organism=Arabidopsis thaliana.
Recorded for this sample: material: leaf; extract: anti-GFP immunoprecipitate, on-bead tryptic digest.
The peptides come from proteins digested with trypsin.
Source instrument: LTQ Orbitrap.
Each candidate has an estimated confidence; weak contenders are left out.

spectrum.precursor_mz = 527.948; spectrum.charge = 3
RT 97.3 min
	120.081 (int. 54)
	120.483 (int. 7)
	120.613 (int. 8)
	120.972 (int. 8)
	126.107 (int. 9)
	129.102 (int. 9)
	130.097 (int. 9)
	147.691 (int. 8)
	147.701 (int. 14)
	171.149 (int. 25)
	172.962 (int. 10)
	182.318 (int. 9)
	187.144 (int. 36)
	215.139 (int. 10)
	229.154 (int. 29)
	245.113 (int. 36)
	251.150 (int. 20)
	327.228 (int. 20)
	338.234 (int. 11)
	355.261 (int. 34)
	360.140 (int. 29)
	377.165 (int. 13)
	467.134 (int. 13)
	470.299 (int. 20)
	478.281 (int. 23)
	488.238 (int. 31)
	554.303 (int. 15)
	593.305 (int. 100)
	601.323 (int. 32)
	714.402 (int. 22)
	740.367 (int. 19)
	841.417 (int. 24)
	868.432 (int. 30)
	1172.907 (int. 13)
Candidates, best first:
  HLNLDFQLIKDPE | 99%
Bonds covered: 9 of 12
Cleavage: one end was not made by the enzyme
Order taken from the database: H1-L2, N3-L4, P12-E13
Peak annotations:
	120.081 (int. 54) "F immonium"
	120.483 (int. 7) "unknown"
	120.613 (int. 8) "unknown"
	120.972 (int. 8) "unknown"
	126.107 (int. 9) "unknown"
	129.102 (int. 9) "unknown"
	130.097 (int. 9) "unknown"
	147.691 (int. 8) "unknown"
	147.701 (int. 14) "unknown"
	171.149 (int. 25) "unknown"
	172.962 (int. 10) "unknown"
	182.318 (int. 9) "unknown"
	187.144 (int. 36) "unknown"
	215.139 (int. 10) "unknown"
	229.154 (int. 29) "unknown"
	245.113 (int. 36) "y2"
	251.150 (int. 20) "b2"
	327.228 (int. 20) "unknown"
	338.234 (int. 11) "unknown"
	355.261 (int. 34) "unknown"
	360.140 (int. 29) "y3"
	377.165 (int. 13) "unknown"
	467.134 (int. 13) "unknown"
	470.299 (int. 20) "int LIKD"
	478.281 (int. 23) "b4"
	488.238 (int. 31) "y4"
	554.303 (int. 15) "unknown"
	593.305 (int. 100) "b5"
	601.323 (int. 32) "y5"
	714.402 (int. 22) "y6"
	740.367 (int. 19) "b6"
	841.417 (int. 24) "unknown"
	868.432 (int. 30) "b7"
	1172.907 (int. 13) "unknown"